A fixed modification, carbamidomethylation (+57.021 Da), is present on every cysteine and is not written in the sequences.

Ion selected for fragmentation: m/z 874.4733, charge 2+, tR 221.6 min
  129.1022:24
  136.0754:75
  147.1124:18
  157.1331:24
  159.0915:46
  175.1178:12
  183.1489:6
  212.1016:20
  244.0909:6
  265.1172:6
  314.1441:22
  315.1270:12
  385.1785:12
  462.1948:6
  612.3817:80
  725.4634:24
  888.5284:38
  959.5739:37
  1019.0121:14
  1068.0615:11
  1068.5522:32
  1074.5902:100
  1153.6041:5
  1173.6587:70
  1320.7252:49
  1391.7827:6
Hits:
1) AIGDAFVDAYLPIVQR - 99%
Chemical formula: C81H126N20O23; Theoretical neutral mass: 1746.9305 Da; Matched intensity: 63%; Bonds covered: 7 of 15; Observed mass: 1746.932 Da
Annotated peaks:
136.0754 → imm Y
157.1331 → a2
175.1178 → y1
244.0909 → int GDA
612.3817 → y5
725.4634 → y6
888.5284 → y7
1074.5902 → y9
1173.6587 → y10
1320.7252 → y11

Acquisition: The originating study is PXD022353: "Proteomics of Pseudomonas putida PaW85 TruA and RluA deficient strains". The material is from Pseudomonas putida KT2440. Experimental condition: strain: PaW85 (KT2440 isogenic); material: whole cells; genotype: wild type; medium: M9 glucose + casamino acids; time: mid-log phase. Proteins were cut into peptides with trypsin. Instrument for these spectra: LTQ Orbitrap XL.